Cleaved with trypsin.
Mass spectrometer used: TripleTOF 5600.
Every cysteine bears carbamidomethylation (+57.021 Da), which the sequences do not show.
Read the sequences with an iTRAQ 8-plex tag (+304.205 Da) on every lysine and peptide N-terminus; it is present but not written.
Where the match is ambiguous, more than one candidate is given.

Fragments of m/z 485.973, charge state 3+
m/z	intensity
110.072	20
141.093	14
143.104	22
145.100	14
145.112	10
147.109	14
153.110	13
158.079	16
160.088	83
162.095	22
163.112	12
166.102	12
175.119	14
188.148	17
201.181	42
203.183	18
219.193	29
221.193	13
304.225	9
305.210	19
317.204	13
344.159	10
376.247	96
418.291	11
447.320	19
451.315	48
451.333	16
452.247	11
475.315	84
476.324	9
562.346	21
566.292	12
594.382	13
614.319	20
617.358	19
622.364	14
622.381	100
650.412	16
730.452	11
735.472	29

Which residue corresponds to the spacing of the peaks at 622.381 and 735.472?
Subtraction gives 113.091, which matches the residue mass of leucine or isoleucine (L/I) (113.084).

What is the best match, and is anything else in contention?
#1 AVFLAAQK (99%)

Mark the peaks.
451.315 (y1+) | 650.412 (y3+) | 376.247 (b1+) | 475.315 (b2+) | 622.381 (b3+) | 735.472 (b4+) | 562.346 (y2-NH3+) | 447.320 (a2+) | 594.382 (a3+) | 305.210 (intact tag)

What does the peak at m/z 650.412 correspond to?
m/z 650.412: y3+, the last 3 residues (AQK), charge 1+.

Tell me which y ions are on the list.
y1 and y3.

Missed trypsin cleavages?
It has none.